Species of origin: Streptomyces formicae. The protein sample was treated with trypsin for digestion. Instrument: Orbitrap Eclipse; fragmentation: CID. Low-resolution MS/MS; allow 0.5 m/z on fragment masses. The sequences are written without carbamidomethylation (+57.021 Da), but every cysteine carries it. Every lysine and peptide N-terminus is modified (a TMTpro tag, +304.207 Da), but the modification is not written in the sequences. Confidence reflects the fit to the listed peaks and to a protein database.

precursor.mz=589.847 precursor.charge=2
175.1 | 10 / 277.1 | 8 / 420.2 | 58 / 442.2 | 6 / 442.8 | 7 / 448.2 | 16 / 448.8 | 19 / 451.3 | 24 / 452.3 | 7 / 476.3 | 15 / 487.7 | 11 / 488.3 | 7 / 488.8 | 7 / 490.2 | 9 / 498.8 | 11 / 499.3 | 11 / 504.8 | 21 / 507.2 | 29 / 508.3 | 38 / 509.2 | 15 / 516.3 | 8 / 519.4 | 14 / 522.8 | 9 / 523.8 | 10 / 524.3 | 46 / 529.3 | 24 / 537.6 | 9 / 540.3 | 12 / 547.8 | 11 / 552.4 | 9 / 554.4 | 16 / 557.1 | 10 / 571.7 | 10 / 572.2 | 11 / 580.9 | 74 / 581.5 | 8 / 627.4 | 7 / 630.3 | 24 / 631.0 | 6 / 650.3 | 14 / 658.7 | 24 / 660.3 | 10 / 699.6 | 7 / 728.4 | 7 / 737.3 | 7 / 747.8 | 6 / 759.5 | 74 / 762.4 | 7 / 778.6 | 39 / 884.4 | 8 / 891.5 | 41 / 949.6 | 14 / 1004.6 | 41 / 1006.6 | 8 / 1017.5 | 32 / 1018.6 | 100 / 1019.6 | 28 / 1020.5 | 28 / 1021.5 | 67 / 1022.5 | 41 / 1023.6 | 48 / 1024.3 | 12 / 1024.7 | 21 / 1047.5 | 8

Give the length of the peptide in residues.
It contains 7 residues.

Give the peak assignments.
y(1) at 175.1, y(4) at 529.3, y(5) at 660.3, y(6) at 759.5, b(1) at 420.2, b(2) at 519.4, b(3) at 650.3, b(4) at 778.6, b(5) at 891.5, b(6) at 1004.6, precursor-H2O++ at 580.9

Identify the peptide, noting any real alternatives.
DVMQLLR [firm, 99%]

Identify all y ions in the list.
y1, y4, y5 and y6.

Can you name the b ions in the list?
b1, b2, b3, b4, b5 and b6.